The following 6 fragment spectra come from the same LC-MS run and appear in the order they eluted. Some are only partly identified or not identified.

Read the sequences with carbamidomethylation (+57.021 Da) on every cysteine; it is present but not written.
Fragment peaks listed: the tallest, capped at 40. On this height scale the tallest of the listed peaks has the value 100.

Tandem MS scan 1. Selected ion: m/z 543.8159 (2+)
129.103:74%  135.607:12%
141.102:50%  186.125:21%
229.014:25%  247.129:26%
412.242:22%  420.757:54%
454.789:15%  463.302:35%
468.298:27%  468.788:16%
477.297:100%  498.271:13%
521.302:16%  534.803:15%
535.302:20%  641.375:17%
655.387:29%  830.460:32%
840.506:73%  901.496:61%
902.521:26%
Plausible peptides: {"KGAKDIAREV": 0.65, "KGRNLTGLEV": 0.10}
Annotation (top candidate): y2 = 247.129, b2 = 186.125, b8 = 840.506, b8^2 = 420.757, b8-NH3^2 = 412.242, parent-NH3^2 = 535.302

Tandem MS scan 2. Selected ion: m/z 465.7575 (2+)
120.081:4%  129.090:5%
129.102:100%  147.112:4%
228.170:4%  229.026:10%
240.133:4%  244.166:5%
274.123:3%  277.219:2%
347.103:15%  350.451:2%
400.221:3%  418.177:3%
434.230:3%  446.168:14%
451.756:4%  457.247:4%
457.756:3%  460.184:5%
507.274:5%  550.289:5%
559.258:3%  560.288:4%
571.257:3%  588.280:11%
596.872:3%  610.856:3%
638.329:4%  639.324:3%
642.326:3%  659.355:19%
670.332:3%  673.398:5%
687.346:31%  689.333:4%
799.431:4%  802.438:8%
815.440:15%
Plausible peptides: {"KLCGEVKP": 0.90}
Intensity explained: 40%
Annotation: y2 = 244.166, y6 = 689.333, b5 = 588.280, b6 = 687.346, b7 = 815.440, b5-NH3 = 571.257, b6-NH3 = 670.332, a5 = 560.288, a6 = 659.355, parent-NH3^2 = 457.247, int CGE = 347.103, int CGEV = 446.168, int LCGE = 460.184

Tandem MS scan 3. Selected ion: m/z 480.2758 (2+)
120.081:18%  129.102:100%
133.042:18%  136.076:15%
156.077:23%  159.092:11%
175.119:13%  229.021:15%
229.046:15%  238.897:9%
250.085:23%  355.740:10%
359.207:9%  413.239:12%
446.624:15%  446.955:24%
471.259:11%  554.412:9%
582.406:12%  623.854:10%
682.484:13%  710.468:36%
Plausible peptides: {"KRALIQCA": 0.55}
Annotation: y2 = 250.085, b5 = 582.406, b6 = 710.468, b6^2 = 355.740, a5 = 554.412, Imm-C(cam) = 133.042

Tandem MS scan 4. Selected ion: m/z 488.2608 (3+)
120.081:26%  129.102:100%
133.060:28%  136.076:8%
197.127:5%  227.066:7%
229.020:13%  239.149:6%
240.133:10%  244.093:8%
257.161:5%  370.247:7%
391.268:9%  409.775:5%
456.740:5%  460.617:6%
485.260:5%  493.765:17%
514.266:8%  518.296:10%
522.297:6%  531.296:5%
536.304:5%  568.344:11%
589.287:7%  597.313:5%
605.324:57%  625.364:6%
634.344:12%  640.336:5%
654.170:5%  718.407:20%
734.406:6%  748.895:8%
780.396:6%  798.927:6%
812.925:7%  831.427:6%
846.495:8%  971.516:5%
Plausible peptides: {"KQICSQLSTRLE": 0.90}
Intensity explained: 29%
Annotation: y4 = 518.296, y5 = 605.324, y6 = 718.407, b2 = 257.161, b3 = 370.247, b2-H2O = 239.149, b2-NH3 = 240.133, b2-H2O^2 = 120.081

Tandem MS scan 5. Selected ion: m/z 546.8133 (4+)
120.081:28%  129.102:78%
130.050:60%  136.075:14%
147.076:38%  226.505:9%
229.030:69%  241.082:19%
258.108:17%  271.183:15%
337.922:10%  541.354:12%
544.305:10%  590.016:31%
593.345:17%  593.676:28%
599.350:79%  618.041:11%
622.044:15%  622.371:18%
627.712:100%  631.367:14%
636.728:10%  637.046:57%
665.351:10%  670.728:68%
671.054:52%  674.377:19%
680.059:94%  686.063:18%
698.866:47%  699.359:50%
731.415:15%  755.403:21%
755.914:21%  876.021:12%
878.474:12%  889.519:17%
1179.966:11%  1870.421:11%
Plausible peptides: no reliable match

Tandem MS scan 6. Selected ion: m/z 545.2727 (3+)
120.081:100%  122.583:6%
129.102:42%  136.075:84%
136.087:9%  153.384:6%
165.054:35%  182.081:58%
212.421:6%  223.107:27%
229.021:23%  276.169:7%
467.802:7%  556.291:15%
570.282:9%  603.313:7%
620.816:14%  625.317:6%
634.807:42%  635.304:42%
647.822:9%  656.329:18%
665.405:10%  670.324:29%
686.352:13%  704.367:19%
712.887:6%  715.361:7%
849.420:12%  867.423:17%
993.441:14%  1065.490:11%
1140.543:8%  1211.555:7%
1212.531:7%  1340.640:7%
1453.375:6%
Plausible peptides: {"KFACFERTVEALY": 0.90}
Intensity explained: 50%
Annotation: y1 = 182.081, b2 = 276.169, b9^2 = 570.282, b10^2 = 634.807, b11^2 = 670.324, y10-H2O^2 = 635.304, Imm-F = 120.081, Imm-Y = 136.075

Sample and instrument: Source species: Homo sapiens. The sample: material: frontal cortex; clinical group: Alzheimer's disease. The enzyme used for digestion was Lys-N. The instrument in this experiment was Orbitrap Eclipse; ions were fragmented by HCD.